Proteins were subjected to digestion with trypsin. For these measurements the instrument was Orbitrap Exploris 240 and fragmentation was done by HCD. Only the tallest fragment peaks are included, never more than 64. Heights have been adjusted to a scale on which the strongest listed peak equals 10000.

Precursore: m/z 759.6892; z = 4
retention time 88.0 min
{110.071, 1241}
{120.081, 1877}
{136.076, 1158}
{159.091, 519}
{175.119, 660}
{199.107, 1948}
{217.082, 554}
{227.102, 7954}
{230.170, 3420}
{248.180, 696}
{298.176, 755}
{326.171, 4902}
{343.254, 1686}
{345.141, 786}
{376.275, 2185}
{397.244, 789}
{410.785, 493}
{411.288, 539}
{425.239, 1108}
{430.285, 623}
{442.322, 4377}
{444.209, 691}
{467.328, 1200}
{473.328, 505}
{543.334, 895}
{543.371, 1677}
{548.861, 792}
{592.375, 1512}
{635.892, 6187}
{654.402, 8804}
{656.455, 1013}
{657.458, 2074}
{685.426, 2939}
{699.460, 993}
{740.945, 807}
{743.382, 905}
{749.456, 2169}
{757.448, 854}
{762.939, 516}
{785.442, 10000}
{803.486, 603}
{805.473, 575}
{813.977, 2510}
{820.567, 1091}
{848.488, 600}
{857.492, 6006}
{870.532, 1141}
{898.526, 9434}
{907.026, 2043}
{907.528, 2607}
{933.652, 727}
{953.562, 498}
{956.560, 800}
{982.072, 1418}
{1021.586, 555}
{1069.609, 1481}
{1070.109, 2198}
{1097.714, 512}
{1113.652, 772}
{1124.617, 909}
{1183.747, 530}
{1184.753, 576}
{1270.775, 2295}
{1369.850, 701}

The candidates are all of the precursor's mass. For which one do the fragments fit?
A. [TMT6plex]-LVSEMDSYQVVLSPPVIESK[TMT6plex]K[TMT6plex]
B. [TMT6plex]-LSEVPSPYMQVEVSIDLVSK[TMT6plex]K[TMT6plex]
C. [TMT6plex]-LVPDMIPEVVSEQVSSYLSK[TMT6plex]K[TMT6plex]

Candidate C: [TMT6plex]-LVPDMIPEVVSEQVSSYLSK[TMT6plex]K[TMT6plex]. b and y ions matched in the spectrum: 5 for A, 5 for B and 24 for C.

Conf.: confident
Ions assigned: imm Y at 136.076 | int. PE-CO at 199.107 | int. SE at 217.082 | int. PE at 227.102 | whole tag at 230.170 | int. PEV at 326.171 | b(1) at 343.254 | int. SEQ at 345.141 | y(1) at 376.275 | y(3)++ at 410.785 | int. PEVV at 425.239 | b(2) at 442.322 | int. VSEQ at 444.209 | y(4)++ at 467.328 | y(5)++ at 548.861 | y(6)++ at 592.375 | y(7)++ at 635.892 | b(4) at 654.402 | y(8)++ at 685.426 | y(9)-NH3++ at 740.945 | y(9)++ at 749.456 | a(5) at 757.448 | b(5) at 785.442 | y(10)++ at 813.977 | y(3) at 820.567 | y(11)-H2O++ at 848.488 | y(11)++ at 857.492 | a(6) at 870.532 | b(6) at 898.526 | y(12)++ at 907.026 | y(12)++ 13C at 907.528 | y(4) at 933.652 | y(13)++ at 956.560 | y(15)++ at 1069.609 | y(15)++ 13C at 1070.109 | b(8) at 1124.617 | y(6) at 1183.747 | y(6) 13C at 1184.753 | y(7) at 1270.775 | y(8) at 1369.850